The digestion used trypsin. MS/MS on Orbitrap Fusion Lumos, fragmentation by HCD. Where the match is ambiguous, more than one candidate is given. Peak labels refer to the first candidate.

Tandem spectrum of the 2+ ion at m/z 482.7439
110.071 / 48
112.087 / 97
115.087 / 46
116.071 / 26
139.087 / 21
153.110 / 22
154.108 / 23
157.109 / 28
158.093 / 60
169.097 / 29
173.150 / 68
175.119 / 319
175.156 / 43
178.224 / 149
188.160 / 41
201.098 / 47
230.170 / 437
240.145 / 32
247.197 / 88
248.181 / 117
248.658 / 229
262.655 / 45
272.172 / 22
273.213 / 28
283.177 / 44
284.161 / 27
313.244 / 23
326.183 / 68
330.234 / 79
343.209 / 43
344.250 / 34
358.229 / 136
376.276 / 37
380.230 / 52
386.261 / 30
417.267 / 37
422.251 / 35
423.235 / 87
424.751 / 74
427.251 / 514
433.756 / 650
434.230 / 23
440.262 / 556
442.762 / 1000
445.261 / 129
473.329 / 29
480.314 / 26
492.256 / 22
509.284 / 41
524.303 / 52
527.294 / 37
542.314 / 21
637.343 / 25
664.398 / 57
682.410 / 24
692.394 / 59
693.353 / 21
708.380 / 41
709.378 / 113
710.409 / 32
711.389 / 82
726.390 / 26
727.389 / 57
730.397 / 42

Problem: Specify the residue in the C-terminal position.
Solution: R (arginine).

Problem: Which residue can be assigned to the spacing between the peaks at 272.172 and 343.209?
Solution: Peak-to-peak difference 71.037; matches alanine (A), residue mass 71.037.

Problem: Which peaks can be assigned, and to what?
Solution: y1+ +R at 175.119 | y2+ +P at 272.172 | y3+ +A at 343.209 | y4+ +P at 440.262 | b2+ +(tmt)-AG at 358.229 | y1-H2O+ at 157.109 | y1-NH3+ at 158.093 | y3-NH3+ at 326.183 | y4-H2O+ at 422.251 | y4-NH3+ at 423.235 | y5-H3PO4+ at 509.284 | b3-H3PO4+ at 427.251 | b4-H3PO4+ at 524.303 | b6-H3PO4+ at 692.394 | a1+ at 273.213 | a2+ at 330.234 | precursor-H3PO4++ at 433.756 | internal PA at 169.097 | imm(R-NH3) at 112.087 | cleaved tag at 230.170

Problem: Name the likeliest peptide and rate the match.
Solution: (tmt)-AGS(ph)PAPR, probability 0.99

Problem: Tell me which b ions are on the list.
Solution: b2.

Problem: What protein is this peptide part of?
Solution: Tumor necrosis factor alpha-induced protein 3 (Tnfaip3, Q60769), residues 629 to 635.